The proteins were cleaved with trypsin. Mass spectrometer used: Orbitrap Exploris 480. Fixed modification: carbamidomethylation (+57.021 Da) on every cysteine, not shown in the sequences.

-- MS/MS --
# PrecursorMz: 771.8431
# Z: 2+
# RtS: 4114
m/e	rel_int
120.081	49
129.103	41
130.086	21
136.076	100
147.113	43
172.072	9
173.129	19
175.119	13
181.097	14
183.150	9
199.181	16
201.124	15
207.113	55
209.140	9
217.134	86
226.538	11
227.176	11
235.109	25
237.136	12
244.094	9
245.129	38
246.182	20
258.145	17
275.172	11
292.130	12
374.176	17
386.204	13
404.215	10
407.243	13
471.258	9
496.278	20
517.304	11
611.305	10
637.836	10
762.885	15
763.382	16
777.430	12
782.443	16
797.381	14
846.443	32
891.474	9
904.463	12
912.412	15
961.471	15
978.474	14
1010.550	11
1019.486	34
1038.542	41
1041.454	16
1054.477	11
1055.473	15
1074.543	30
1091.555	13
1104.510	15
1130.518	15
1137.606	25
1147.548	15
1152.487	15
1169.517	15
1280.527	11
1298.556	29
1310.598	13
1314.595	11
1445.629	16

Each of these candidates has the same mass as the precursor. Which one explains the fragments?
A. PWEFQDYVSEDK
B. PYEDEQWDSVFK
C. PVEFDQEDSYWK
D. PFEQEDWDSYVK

It's D: PFEQEDWDSYVK. How many b and y ions match? 4 for A, 2 for B, 2 for C and 12 for D.

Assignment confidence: 99%
Ions assigned: 120.081: immonium F | 129.103: y1-H2O | 130.086: y1-NH3 | 136.076: immonium Y | 147.113: y1 | 217.134: a2 | 245.129: b2 | 246.182: y2 | 374.176: b3 | 496.278: y4 | 611.305: y5 | 797.381: y6 | 912.412: y7 | 1041.454: y8 | 1152.487: y9-NH3 | 1169.517: y9 | 1298.556: y10 | 1445.629: y11